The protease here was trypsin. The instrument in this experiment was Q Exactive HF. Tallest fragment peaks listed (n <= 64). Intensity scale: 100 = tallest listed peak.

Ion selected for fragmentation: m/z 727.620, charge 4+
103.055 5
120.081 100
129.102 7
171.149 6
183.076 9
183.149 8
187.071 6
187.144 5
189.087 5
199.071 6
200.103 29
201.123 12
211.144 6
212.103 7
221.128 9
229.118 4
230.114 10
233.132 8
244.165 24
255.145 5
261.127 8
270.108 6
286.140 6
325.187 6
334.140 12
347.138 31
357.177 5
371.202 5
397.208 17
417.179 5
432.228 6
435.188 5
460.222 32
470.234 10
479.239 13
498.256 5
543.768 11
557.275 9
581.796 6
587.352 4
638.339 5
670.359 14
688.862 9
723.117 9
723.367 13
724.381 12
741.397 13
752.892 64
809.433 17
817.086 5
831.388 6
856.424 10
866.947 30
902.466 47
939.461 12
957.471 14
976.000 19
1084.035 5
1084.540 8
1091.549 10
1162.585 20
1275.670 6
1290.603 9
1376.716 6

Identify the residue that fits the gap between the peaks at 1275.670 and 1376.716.
A difference of 101.046 is observed; it matches threonine (T), residue mass 101.048.

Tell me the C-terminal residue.
The residue is lysine (K).

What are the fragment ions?
y2: 244.165
y5: 587.352
y9: 1091.549
y10: 1162.585
y10 2+: 581.796
y11: 1275.670
y11 2+: 638.339
y12: 1376.716
y12 2+: 688.862
y13 2+: 724.381
y14 2+: 752.892
y15 2+: 809.433
y16 2+: 866.947
y17 2+: 902.466
y18 2+: 976.000
y20 2+: 1084.035
b2: 200.103
b3: 347.138
b4: 460.222
b5: 557.275
b6: 670.359
b7: 741.397
b8: 856.424
b9: 957.471
b12: 1290.603
y1-H2O: 129.102
b2-NH3: 183.076
b9-H2O: 939.461
a4: 432.228
precursor-H2O 4+: 723.117
precursor-NH3 4+: 723.367
internal LP-CO: 183.149
internal AD: 187.071
internal DI-CO: 201.123
internal LP: 211.144
internal QT-H2O: 212.103
internal DI: 229.118
internal QT: 230.114
internal M[+15.9949]L-CO: 233.132
internal M[+15.9949]L: 261.127
internal DIG: 286.140
internal FAD: 334.140
internal ADIG: 357.177
internal PLAD: 397.208
internal ADTF: 435.188
internal PLADT: 498.256
imm. F: 120.081
y20 2+ isotope: 1084.540

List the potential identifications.
AQM[+15.9949]LPLADTFADIGATIADNFQTNKPK - near certain

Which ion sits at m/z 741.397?
m/z 741.397 is labelled b7, which refers to the first 7 residues (AQMLPLA), charge 1+.

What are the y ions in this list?
y2, y5, y9, y10, y11, y12, y13, y14, y15, y16, y17, y18 and y20.